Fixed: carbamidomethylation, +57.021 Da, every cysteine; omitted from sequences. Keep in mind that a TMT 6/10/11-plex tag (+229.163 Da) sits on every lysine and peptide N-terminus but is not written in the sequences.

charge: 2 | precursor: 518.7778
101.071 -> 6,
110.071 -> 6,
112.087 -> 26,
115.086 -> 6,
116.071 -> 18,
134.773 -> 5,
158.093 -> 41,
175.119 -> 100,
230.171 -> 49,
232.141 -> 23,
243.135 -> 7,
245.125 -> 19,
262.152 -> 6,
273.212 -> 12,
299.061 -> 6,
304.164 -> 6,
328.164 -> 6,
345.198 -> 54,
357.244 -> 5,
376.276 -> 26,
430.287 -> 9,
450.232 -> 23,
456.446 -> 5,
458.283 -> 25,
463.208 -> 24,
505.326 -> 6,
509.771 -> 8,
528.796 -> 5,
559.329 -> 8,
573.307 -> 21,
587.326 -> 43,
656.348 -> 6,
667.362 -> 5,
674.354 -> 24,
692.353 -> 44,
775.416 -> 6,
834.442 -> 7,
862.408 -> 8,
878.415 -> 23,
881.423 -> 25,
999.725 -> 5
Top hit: DLESTSR (high, 99%)
PTMs: only the fixed ones | Calculated mass: 1035.5399 Da | Explained intensity: 66% | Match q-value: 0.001 | Organism: Homo sapiens | Observed mass: 1035.541 Da | Stretches of unproven order: none
Fragment assignments: 112.087 immonium R-NH3; 158.093 y1-NH3; 175.119 y1; 230.171 whole tag; 243.135 internal LE; 245.125 y2-NH3; 262.152 y2; 345.198 b1; 430.287 a2; 450.232 y4; 458.283 b2; 509.771 precursor-H2O 2+; 559.329 a3; 587.326 b3; 656.348 b4-H2O; 674.354 b4; 692.353 y6; 775.416 b5

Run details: Species of origin: Homo sapiens. Protein digestion was performed with trypsin.